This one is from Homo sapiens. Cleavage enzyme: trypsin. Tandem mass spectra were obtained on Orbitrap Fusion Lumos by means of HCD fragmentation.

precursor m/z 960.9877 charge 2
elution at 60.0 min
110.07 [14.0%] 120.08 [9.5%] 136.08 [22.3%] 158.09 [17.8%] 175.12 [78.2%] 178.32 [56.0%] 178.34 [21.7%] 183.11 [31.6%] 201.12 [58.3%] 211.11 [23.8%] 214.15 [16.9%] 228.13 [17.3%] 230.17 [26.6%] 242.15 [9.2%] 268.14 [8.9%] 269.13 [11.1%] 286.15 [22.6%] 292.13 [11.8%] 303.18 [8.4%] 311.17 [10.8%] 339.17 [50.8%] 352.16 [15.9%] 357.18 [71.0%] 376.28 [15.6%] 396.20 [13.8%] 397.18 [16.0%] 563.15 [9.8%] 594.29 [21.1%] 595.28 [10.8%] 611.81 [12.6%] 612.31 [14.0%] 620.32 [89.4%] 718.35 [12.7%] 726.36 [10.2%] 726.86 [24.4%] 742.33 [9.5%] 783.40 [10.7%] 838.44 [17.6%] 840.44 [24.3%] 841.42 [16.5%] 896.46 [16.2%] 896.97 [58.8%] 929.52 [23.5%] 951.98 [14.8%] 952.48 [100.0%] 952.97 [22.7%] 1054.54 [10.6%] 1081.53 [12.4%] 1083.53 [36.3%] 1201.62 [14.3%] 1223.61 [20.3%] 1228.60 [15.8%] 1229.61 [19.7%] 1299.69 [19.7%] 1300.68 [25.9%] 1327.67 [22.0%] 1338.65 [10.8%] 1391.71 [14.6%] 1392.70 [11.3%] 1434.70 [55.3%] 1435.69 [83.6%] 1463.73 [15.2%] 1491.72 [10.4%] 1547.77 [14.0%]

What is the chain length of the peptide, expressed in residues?
The peptide has 15 residues.

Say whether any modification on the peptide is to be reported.
No modifications to list.

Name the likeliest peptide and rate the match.
EVQLPDRGWFVYQQR, firm, 99%

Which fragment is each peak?
precursor-NH3++ 952.48; y(9)++ 620.32; y(11)-NH3+ isotope 1435.69; y(1)+ 175.12; b(3)+ 357.18; a(2)+ 201.12; y(11)-NH3+ 1434.70; b(3)-H2O+ 339.17; y(8)+ 1083.53; y(6)+ 840.44; b(2)-H2O+ 211.11; y(2)-NH3+ 286.15; Y immonium 136.08; b(11)+ 1327.67; y(4)+ 594.29; b(10)+ isotope 1229.61; y(1)-NH3+ 158.09; b(7)+ 838.44; int. VQ 228.13; int. QL-CO 214.15; y(14)++ 896.46; b(10)+ 1228.60; precursor-H2O++ 951.98; y(9)-NH3++ isotope 612.31; y(12)-NH3+ 1547.77; y(9)-NH3++ 611.81; b(9)+ 1081.53; int. YQ 292.13; y(11)++ 726.36; F immonium 120.08; int. QL 242.15; y(2)+ 303.18

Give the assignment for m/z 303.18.
The identity of the m/z 303.18 peak is y(2)+: the last 2 residues (QR), charge 1+.

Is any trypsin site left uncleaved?
Missed cleavages: 1; C-terminal to R7.

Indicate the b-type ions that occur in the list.
b3, b7, b9, b10 and b11.